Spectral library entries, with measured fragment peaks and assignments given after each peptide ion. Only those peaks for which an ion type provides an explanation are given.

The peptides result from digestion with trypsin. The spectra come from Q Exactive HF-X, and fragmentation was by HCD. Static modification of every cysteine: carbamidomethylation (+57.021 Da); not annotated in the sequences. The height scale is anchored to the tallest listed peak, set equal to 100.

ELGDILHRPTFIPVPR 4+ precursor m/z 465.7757
120.083 16 (immonium F) / 169.136 11 (internal PV-CO) / 175.122 15 (y1) / 197.131 36 (internal PV) / 215.142 14 (a2)
225.127 8 (b2-H2O) / 233.169 7 (internal FI-CO) / 234.653 21 (y4++) / 255.149 14 (y2-NH3) / 261.163 6 (internal FI)
272.176 58 (y2) / 286.143 7 (internal LGD) / 371.244 9 (y3) / 397.178 7 (b4-H2O) / 468.300 100 (y4)
539.987 12 (y14+++) / 540.321 14 (y14+++ iso1) / 557.812 19 (b10-H2O++) / 610.365 19 (y10++) / 631.346 37 (b11-H2O++)
640.351 6 (b11++) / 666.909 13 (y11++) / 687.890 20 (b12-H2O++)
Confidence: almost certain

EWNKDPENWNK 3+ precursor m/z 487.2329
102.057 65 (a1) / 129.104 100 (y1-H2O) / 130.089 25 (y1-NH3) / 147.115 48 (y1) / 159.094 35 (immonium W)
261.159 35 (y2) / 358.176 23 (internal NKD) / 447.242 24 (y3) / 561.286 53 (y4) / 655.292 74 (b5-H2O)
787.383 38 (y6)
Confidence: almost certain

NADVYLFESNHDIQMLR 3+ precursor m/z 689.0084
120.083 26 (immonium F) / 136.078 44 (immonium Y) / 158.095 79 (a2) / 169.063 15 (b2-NH3) / 175.121 22 (y1)
186.090 100 (b2) / 249.163 15 (internal YL-CO) / 277.122 15 (internal FE) / 277.159 14 (internal YL) / 301.119 44 (b3)
378.171 20 (internal DVY) / 547.311 13 (y4) / 557.287 12 (y9++) / 621.809 15 (y10++) / 660.396 17 (y5)
695.342 48 (y11++) / 751.885 32 (y12++) / 775.424 15 (y6) / 833.419 51 (y13++) / 882.954 13 (y14++)
912.487 15 (y7) / 940.470 22 (y15++) / 1113.562 21 (y9) / 1242.609 17 (y10) / 1389.676 19 (y11)
Confidence: almost certain